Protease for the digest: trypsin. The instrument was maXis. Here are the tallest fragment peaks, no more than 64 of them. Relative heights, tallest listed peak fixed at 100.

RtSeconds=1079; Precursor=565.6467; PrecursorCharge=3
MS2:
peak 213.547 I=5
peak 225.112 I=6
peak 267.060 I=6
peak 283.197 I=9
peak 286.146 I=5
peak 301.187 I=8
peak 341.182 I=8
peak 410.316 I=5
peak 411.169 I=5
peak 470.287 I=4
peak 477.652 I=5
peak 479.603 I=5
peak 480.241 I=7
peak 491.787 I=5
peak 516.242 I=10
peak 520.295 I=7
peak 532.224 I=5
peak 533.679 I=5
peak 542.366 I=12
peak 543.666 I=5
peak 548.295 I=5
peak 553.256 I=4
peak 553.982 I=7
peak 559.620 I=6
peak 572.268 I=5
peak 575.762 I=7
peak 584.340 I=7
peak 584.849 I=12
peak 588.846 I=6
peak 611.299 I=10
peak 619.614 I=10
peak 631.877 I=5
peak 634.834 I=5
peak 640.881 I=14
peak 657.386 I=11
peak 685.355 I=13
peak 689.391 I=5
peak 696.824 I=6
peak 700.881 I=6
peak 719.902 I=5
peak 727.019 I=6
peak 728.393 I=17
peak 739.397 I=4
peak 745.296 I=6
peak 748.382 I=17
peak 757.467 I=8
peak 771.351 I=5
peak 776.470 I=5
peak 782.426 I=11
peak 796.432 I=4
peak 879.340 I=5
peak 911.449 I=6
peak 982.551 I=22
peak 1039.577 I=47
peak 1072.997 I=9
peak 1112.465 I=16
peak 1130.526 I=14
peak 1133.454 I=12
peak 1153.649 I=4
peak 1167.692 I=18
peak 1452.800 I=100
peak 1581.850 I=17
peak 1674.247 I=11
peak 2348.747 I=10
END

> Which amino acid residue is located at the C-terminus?
Residue: lysine (K).

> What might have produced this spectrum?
{"LEGDLKGPEVDIKGPK": "almost certain, 99%"}

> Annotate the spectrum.
- 301.187: y3
- 491.787: y9 2+
- 520.295: y10 2+
- 542.366: y5
- 584.340: y11 2+
- 631.877: y12-H2O 2+
- 640.881: y12 2+
- 657.386: y6
- 689.391: y13-H2O 2+
- 782.426: y15-H2O 2+
- 982.551: y9
- 1039.577: y10
- 1167.692: y11
- 1452.800: y14
- 1581.850: y15